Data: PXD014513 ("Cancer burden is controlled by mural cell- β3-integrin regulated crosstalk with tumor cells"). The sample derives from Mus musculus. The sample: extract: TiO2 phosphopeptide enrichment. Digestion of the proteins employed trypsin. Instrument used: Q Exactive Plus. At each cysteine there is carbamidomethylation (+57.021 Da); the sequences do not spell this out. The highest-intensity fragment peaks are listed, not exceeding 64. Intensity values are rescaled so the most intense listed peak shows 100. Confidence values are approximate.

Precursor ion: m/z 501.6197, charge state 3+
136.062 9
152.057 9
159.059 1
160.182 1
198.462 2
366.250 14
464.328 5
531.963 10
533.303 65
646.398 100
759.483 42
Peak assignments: 533.303 = y5, 646.398 = y6, 759.483 = y7
Proposed peptide: IPRPLS[Phospho]LIGSTLR
Estimated probability: 90%
Not ruled out: n/a
Elemental formula: C64H116N19O20P; Monoisotopic mass: 1501.8382 Da; Precursor mass error: -0.6 ppm; Share of listed intensity explained: 80%; Bond coverage: 3 of 12; Species: Mus musculus; Measured neutral mass: 1501.837 Da